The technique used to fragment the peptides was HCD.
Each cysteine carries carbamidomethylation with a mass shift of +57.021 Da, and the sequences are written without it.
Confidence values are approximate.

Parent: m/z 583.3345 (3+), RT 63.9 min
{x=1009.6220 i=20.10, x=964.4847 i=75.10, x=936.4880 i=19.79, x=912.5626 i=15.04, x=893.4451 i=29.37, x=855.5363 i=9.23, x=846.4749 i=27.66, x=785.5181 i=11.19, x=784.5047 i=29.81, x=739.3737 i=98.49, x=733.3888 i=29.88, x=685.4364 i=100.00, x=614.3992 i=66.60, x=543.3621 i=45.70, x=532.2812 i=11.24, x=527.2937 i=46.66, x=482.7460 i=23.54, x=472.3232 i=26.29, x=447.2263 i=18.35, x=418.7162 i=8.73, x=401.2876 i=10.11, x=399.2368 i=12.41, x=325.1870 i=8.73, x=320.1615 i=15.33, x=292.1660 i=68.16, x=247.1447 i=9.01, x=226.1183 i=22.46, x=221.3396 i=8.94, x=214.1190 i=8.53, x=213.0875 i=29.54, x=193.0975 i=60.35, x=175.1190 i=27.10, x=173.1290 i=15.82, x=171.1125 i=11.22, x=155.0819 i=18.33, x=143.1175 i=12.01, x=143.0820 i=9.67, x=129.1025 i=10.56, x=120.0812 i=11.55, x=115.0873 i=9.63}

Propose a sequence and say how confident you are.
{"RLEQPDPGAVAAAAILR": "99%"}

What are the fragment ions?
175.1190 (y1), 401.2876 (y3), 472.3232 (y4), 543.3621 (y5), 614.3992 (y6), 685.4364 (y7), 784.5047 (y8), 855.5363 (y9), 912.5626 (y10), 1009.6220 (y11), 399.2368 (b3), 527.2937 (b4), 739.3737 (b6), 418.7162 (b7++), 893.4451 (b8), 447.2263 (b8++), 964.4847 (b9), 482.7460 (b9++), 532.2812 (b10++), 936.4880 (a9), 115.0873 (AA-CO internal), 143.0820 (AA internal), 143.1175 (AV-CO internal), 155.0819 (PG internal), 171.1125 (AV internal), 213.0875 (PD internal), 214.1190 (AAA internal), 226.1183 (QP internal), 325.1870 (PGAV internal)